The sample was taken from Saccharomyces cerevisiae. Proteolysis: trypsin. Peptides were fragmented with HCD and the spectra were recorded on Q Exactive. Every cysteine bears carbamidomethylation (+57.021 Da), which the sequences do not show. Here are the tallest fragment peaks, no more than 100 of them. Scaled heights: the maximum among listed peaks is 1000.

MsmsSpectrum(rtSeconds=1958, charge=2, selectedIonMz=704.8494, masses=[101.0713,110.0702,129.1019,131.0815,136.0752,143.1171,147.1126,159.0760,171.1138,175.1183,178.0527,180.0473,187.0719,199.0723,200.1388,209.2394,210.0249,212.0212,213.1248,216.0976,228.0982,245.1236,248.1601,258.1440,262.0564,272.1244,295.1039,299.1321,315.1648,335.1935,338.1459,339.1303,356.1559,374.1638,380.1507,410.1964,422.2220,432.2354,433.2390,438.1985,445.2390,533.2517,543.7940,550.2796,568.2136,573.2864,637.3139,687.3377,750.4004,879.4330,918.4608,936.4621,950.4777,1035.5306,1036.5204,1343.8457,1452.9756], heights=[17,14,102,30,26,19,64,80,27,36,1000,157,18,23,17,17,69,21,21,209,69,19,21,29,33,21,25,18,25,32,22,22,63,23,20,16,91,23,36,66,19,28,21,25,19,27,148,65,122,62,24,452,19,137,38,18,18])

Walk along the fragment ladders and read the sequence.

The precursor m/z of 704.8494 at charge 2+ translates to a neutral mass of 1407.684 Da.

Reading from the C-terminal end, the y series starts at water plus a proton (19.018):
y1 147.1126: +128.0948 = K
y2 248.1601: +101.0475 = T
y3 335.1935: +87.0334 = S
y4 422.2220: +87.0285 = S
y5 550.2796: +128.0576 = Q
y6 637.3139: +87.0343 = S
y7 750.4004: +113.0865 = L/I
y8 879.4330: +129.0326 = E
y9 936.4621: +57.0291 = G
y10 1035.5306: +99.0685 = V
Last y ion to MH+: 373.16 = unidentified residues

Take a proton (1.007) as the start and read the b series from the N-terminus:
b2 159.0760: +158.0687 = a gap that could be A + S, or G + T
b4 374.1638: +215.0878 = a gap that could be N + T, or Q + S

Combined: [158.0687 Da][215.0878 Da]VGELSQSSTK. These steps give only the mass of each gap. Read L as L or I.

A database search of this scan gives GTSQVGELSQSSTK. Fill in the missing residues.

Gap 158.0687 -> GT (158.069)
Gap 215.0878 -> SQ (215.091)
The whole peptide comes to 1407.684 Da, against 1407.684 measured.

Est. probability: 0.99
Peak identities: 101.0713 [imm(Q)], 129.1019 [y(1)-H2O], 131.0815 [a(2)], 147.1126 [y(1)], 159.0760 [b(2)], 228.0982 [b(3)-H2O], 248.1601 [y(2)], 315.1648 [internal SQV], 335.1935 [y(3)], 356.1559 [b(4)-H2O], 374.1638 [b(4)], 422.2220 [y(4)], 533.2517 [y(5)-NH3], 550.2796 [y(5)], 573.2864 [y(11)-H2O++], 637.3139 [y(6)], 750.4004 [y(7)], 879.4330 [y(8)], 918.4608 [y(9)-H2O], 936.4621 [y(9)], 1035.5306 [y(10)]